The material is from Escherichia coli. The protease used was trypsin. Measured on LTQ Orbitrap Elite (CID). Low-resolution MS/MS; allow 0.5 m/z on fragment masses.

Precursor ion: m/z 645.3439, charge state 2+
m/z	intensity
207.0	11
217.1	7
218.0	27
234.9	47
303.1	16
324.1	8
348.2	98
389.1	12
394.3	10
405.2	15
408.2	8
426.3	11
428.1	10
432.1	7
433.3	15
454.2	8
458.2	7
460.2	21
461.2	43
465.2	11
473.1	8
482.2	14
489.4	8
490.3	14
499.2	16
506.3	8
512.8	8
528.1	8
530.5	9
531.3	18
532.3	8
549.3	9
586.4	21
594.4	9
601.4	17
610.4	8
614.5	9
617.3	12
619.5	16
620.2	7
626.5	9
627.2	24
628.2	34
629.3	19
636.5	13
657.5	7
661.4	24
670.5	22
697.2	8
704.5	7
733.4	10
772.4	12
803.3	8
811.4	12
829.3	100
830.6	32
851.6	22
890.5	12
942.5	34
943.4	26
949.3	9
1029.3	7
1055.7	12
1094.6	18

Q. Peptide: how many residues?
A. 13 residues long.

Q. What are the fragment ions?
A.
207.0,a2
217.1,b2-18
218.0,y2
234.9,b2
348.2,b3
433.3,a4
461.2,b4
489.4,y5
490.3,a5
586.4,y6
636.5,prec-18^2
704.5,b7
772.4,y8
829.3,y9
942.5,y10
943.4,y10 13C
1055.7,y11

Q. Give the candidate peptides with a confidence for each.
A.
1. AYILGEGPDGVAK: near certain